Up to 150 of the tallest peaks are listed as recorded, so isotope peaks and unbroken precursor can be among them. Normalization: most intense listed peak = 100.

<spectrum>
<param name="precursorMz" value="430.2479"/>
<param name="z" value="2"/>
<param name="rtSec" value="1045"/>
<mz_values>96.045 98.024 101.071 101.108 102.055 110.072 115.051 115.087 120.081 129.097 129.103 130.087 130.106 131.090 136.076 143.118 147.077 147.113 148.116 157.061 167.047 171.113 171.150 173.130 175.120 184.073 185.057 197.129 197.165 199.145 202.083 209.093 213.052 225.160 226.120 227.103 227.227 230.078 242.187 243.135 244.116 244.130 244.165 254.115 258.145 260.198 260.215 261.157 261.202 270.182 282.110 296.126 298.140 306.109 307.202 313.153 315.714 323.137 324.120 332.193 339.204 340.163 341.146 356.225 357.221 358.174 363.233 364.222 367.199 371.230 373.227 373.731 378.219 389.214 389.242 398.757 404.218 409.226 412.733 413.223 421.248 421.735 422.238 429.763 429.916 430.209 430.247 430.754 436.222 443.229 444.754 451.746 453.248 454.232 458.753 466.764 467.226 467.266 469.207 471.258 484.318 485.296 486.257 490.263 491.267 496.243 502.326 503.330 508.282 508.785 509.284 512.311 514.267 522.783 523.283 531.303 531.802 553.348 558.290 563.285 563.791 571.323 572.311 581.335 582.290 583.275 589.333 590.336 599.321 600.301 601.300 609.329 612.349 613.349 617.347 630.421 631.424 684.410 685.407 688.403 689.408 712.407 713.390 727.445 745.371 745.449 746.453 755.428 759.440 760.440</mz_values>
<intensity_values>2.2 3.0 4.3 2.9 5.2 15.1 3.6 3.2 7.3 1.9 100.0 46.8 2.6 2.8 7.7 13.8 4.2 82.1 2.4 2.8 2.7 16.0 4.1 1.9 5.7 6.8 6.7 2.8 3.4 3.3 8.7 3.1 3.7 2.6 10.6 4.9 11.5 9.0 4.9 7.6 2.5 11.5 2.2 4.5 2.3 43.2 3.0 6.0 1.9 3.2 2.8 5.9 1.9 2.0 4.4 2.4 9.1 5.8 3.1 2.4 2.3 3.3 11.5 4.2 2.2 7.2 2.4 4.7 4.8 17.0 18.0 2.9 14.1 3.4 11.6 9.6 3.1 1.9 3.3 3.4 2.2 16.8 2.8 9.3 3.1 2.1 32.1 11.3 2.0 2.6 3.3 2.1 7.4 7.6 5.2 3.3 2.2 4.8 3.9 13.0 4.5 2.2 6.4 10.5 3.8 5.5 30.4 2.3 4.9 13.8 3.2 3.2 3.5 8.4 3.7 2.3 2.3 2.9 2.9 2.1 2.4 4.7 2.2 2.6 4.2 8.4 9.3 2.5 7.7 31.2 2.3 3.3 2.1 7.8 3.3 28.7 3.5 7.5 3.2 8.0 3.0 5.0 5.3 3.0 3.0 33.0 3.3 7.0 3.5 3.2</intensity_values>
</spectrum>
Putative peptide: NDKLEIK (prob. 99%)
Molecular formula: C37H66N10O13
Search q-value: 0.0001
Source protein: Apoptosis-inducing factor 1, mitochondrial (aifm1, A0A8M2BCB6)
Organism: Danio rerio
Observed mass: 858.481 Da
Residues the ladder does not order: none
Ions assigned: imm K (101.11), imm E (102.06), y1-H2O (129.10), y1-NH3 (130.09), y1-H2O 13C (130.11), y1-NH3 13C (131.09), y1 (147.11), y1 13C (148.12), a2 (202.08), b2-NH3 (213.05), b2 (230.08), y2-H2O (242.19), internal LE (243.14), internal DK (244.13), y2 (260.20), y2 13C (261.20), y5-NH3++ (307.20), y5++ (315.71), b3-H2O (340.16), b3-NH3 (341.15), b3 (358.17), y6-H2O++ (364.22), y3-H2O (371.23), y6++ (373.23), y6++ 13C (373.73), y3 (389.24), parent-H2O++ (421.25), parent-NH3++ (421.74), parent-NH3++ 13C (422.24), parent++ (430.25), b4-H2O (453.25), b4-NH3 (454.23), b4 (471.26), y4-H2O (484.32), y4-NH3 (485.30), internal DKLE (486.26), y4 (502.33), y4 13C (503.33), b5-H2O (582.29), b5-NH3 (583.28), b5 (600.30), b5 13C (601.30), y5 (630.42), y5 13C (631.42), b6 (713.39), y6-H2O (727.45), y6 (745.45), y6 13C (746.45)
Likely also present: VAVVTGANK, 2+, precursor 429.76. Ions: b2 (171.11), y2 (261.16), b3 (270.18), y3 (332.19), y4 (389.21), y5 (490.26), y6 (589.33), y7 (688.40), y8 (759.44)

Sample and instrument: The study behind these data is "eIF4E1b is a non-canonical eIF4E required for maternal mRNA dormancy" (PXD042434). Derived from Danio rerio. The digest was prepared with trypsin. The data were collected using HCD fragmentation.